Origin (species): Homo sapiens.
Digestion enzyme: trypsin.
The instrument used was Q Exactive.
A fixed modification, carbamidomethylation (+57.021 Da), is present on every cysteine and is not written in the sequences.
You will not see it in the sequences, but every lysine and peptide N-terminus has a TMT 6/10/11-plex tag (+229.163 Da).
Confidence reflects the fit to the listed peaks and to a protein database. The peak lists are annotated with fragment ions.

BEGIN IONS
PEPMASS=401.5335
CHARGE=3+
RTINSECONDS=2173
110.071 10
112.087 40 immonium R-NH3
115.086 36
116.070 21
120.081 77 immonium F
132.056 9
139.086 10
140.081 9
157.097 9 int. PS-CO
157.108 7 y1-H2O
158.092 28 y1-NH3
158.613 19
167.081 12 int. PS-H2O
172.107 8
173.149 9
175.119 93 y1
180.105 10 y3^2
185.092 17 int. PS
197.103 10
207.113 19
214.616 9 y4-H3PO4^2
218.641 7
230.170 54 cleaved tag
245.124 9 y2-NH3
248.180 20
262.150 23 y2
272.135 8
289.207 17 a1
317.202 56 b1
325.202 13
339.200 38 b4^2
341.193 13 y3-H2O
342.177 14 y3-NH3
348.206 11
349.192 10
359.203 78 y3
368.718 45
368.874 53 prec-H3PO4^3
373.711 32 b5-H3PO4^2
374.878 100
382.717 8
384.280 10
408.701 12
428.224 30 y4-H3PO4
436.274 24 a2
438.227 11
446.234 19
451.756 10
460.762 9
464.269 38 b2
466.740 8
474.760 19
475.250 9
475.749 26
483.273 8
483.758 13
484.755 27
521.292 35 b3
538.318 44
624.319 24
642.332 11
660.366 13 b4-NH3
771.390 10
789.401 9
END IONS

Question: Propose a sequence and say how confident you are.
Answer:
- SFGRS[Phospho]PSR	confident, 99%

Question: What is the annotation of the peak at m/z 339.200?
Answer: The peak at m/z 339.200 is assigned to b4^2, which represents the first 4 residues (SFGR), charge 2+.

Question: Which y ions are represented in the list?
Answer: y1, y2 and y3.